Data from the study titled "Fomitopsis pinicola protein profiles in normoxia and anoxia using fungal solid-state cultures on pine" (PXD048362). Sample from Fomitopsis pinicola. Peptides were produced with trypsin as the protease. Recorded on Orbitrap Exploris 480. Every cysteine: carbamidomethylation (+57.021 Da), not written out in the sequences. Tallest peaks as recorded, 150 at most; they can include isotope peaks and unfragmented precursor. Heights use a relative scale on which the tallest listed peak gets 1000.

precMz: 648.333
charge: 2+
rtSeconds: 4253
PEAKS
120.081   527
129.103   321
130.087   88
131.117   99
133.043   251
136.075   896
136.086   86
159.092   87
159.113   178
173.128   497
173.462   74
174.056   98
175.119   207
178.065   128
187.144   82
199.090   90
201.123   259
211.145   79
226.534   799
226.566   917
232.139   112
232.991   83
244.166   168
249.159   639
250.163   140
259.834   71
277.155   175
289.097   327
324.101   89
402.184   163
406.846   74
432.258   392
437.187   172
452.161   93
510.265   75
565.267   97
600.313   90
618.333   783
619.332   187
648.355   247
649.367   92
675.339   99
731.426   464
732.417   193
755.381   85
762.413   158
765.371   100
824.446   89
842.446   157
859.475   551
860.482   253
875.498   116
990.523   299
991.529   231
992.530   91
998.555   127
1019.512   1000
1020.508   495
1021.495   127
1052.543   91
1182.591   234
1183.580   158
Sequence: IYCQLWSLGR - 99%
Mods: only the fixed ones; Chemical formula: C59H90N16O15S; Matched intensity: 57%; Bonds covered: 8 of 9; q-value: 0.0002; Residues the ladder does not order: S7-L8
Assignments: 133.043: Imm-C(cam), 136.075: Imm-Y, 159.092: Imm-W, 173.128: int SL-CO, 175.119: y1+, 201.123: int SL, 232.139: y2+, 249.159: a2+, 250.163: a2+ iso1, 277.155: b2+, 289.097: int CQ, 324.101: int YC, 402.184: int CQL, 432.258: y4+, 437.187: b3+, 452.161: int YCQ, 510.265: y8++, 618.333: y5+, 619.332: y5+ iso1, 731.426: y6+, 842.446: y7-NH3+, 859.475: y7+, 860.482: y7+ iso1, 1019.512: y8+, 1020.508: y8+ iso1, 1182.591: y9+